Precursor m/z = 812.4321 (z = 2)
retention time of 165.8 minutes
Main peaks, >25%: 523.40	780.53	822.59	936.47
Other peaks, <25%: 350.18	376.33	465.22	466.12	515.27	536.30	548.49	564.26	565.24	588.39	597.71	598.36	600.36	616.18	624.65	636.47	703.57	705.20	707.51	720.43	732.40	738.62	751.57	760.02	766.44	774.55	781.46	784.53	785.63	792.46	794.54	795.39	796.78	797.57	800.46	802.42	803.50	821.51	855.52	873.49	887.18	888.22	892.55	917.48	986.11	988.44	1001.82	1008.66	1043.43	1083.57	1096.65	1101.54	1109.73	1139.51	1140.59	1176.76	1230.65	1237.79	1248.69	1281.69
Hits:
1) LASDGATWADIFK(tmt) 99%
Modified residues: a TMT 6/10/11-plex tag on K13
Monoisotopic mass: 1622.8507 Da
Precursor error: -0.7 ppm
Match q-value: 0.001
Protein match: Putative phospholipase B-like 2 (PLBD2, Q8NHP8)
Position in protein: 355-367
Residues whose order the peaks leave open: L1-A2, S3-D4, G5-A6
Peak identities: y1 (376.33); b6 (515.27); y2 (523.40); a7 (588.39); b7-18 (598.36); y3 (636.47); y11(2+) (720.43); y4 (751.57); b8-18 (784.53); b8-18 iso1 (785.63); b8 (802.42); parent-18(2+) (803.50); y5 (822.59); b9-18 (855.52); b9 (873.49); b10 (988.44); y6 (1008.66); b11-18 (1083.57); b11 (1101.54); y7 (1109.73); b12-18 (1230.65); y9 (1237.79); b12 (1248.69)

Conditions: Sample source (organism): Homo sapiens. Conditions of this sample: run type: fraction series; strain: Jurkat; material: cells; health: T-cell acute lymphoblastic leukemia cell line; time: 4 hours; tmt channels: vehicle (DMSO) x3, ALV1 1 µM, ALV2 1 µM; fraction: 12. Enzyme used for proteolysis: trypsin. Fragmentation: CID; instrument: Orbitrap Fusion Lumos. Fragment tolerance: 0.5 m/z.